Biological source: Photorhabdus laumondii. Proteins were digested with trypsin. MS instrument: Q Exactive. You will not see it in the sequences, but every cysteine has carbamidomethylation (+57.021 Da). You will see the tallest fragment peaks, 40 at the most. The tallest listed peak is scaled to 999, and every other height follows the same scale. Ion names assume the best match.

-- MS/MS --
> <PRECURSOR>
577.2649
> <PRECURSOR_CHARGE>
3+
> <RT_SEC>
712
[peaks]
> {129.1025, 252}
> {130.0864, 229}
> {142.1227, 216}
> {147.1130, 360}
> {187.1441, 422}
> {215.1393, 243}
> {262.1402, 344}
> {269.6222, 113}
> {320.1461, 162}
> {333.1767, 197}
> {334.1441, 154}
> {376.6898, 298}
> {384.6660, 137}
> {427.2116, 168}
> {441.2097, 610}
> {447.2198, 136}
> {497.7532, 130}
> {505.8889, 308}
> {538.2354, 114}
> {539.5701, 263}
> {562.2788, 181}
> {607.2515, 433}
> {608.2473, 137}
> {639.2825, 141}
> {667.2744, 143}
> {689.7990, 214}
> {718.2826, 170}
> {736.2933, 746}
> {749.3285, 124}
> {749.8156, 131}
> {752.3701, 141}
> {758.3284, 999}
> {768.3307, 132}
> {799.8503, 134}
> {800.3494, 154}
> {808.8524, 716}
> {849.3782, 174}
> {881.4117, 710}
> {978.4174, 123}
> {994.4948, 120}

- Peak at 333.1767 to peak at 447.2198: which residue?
  The step is 114.0431; asparagine (N) has residue mass 114.0429 and matches it.

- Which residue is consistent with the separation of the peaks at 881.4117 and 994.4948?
  A gap of 113.0831 fits leucine or isoleucine (L/I), residue mass 113.0841.

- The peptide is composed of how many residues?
  It has 14 residues.

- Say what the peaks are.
  147.1130 y1 | 262.1402 y2 | 333.1767 y3 | 447.2198 y4 | 607.2515 y5 | 736.2933 y6 | 849.3782 y7 | 978.4174 y8 | 689.7990 y11 2+ | 758.3284 y12 2+ | 505.8889 y12 3+ | 808.8524 y13 2+ | 539.5701 y13 3+ | 215.1393 b2 | 752.3701 b6 | 376.6898 b6 2+ | 881.4117 b7 | 441.2097 b7 2+ | 994.4948 b8 | 497.7532 b8 2+ | 562.2788 b9 2+ | 129.1025 y1-H2O | 130.0864 y1-NH3 | 718.2826 y6-H2O | 749.3285 y12-H2O 2+ | 749.8156 y12-NH3 2+ | 799.8503 y13-H2O 2+ | 187.1441 a2 | 538.2354 internal HRED | 608.2473 y5 isotope | 800.3494 y13-H2O 2+ isotope

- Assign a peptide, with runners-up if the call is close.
  LTHREDEIECNADK
How sure: very strong, 99%